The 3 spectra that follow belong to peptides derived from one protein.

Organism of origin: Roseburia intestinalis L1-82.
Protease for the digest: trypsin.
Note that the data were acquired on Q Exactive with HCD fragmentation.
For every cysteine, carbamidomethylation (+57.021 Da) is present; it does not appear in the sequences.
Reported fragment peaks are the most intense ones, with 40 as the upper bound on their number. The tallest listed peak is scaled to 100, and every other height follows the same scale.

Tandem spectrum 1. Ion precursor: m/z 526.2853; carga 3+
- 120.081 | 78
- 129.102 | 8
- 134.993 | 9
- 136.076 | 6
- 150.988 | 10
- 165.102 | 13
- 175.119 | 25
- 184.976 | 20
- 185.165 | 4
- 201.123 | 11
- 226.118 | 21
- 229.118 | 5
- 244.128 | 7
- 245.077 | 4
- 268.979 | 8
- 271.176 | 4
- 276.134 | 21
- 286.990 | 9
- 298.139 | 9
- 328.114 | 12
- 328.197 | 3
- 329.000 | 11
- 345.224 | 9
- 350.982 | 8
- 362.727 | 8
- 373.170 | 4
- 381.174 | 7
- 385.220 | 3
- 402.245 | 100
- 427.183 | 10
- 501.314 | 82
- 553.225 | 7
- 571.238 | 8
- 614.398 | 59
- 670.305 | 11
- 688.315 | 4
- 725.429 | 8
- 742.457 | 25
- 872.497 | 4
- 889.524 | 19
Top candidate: GSVEDTVFQLVGGIR
Confidence: almost certain
Annotated peaks: F immonium at 120.08; y1+ at 175.12; int TV at 201.12; b3-H2O+ at 226.12; int VE at 229.12; b3+ at 244.13; int ED at 245.08; y2-NH3+ at 271.18; int FQ at 276.13; y3-NH3+ at 328.20; y3+ at 345.22; b4+ at 373.17; y4-NH3+ at 385.22; y4+ at 402.25; y5+ at 501.31; b6-H2O+ at 571.24; y6+ at 614.40; b7-H2O+ at 670.31; b7+ at 688.32; y7-NH3+ at 725.43; y7+ at 742.46; y8-NH3+ at 872.50; y8+ at 889.52

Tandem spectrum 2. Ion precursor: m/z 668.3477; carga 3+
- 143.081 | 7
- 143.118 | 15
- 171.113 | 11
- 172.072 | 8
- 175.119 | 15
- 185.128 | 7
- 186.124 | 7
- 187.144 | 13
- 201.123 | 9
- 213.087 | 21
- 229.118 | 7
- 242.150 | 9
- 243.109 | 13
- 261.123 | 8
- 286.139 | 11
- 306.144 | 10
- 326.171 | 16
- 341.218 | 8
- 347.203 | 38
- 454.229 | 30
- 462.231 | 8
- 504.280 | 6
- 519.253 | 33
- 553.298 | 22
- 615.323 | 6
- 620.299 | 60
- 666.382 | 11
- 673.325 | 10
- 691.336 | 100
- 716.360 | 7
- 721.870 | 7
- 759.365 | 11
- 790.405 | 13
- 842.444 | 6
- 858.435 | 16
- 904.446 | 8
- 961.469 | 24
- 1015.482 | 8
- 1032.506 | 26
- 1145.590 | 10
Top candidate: AAYPDLQVIAGNVATGDATR
Confidence: almost certain
Annotated peaks: b2+ at 143.08; int VA-CO at 143.12; int VA at 171.11; int GN at 172.07; y1+ at 175.12; int IA at 185.13; int DL-CO at 201.12; int PD at 213.09; int DL at 229.12; int LQ at 242.15; int AGN at 243.11; int YP at 261.12; b3+ at 306.14; int PDL at 326.17; int LQV at 341.22; y3+ at 347.20; int PDLQ at 454.23; y4+ at 462.23; y5+ at 519.25; int PDLQV at 553.30; y6+ at 620.30; int PDLQVI at 666.38; y7-H2O+ at 673.33; y7+ at 691.34; b7+ at 759.37; y8+ at 790.41; b8+ at 858.44; y9+ at 904.45; y10+ at 961.47; y11-NH3+ at 1015.48; y11+ at 1032.51; y12+ at 1145.59

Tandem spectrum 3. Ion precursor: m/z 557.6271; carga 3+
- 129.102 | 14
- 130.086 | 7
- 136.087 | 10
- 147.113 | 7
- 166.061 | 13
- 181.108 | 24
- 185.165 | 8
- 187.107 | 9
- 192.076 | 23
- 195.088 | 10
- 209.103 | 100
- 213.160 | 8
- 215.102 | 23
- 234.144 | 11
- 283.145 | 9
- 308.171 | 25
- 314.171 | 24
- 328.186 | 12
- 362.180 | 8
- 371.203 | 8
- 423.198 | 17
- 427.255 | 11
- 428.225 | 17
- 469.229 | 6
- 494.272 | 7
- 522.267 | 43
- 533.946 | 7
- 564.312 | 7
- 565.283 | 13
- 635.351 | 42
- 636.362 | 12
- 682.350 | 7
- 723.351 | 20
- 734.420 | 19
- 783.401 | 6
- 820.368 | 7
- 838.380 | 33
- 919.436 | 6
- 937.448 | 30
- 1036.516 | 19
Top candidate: AHVDVIVVDSAHGHSK
Confidence: almost certain
Annotated peaks: y1-H2O+ at 129.10; y1-NH3+ at 130.09; y1+ at 147.11; a2+ at 181.11; int VI-CO at 185.17; int VD-CO at 187.11; int HG at 195.09; b2+ at 209.10; int VI at 213.16; int VD at 215.10; y2+ at 234.14; y5++ at 283.15; b3+ at 308.17; int VDV at 314.17; int DVI at 328.19; y7++ at 362.18; y3+ at 371.20; b4+ at 423.20; int VDVI at 427.26; y4+ at 428.23; y9++ at 469.23; a5+ at 494.27; b5+ at 522.27; y15+++ at 533.95; y5+ at 565.28; b6+ at 635.35; y13++ at 682.35; y7+ at 723.35; b7+ at 734.42; y8-H2O+ at 820.37; y8+ at 838.38; y9-H2O+ at 919.44; y9+ at 937.45; y10+ at 1036.52

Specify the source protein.
Inosine-5'-monophosphate dehydrogenase (guaB, C7GAD8).

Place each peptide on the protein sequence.
AHVDVIVVDSAHGHSK (238-253), AAYPDLQVIAGNVATGDATR (264-283), GSVEDTVFQLVGGIR (421-435).

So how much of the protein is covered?
The protein has 484 residues and they cover 51 of them (11%).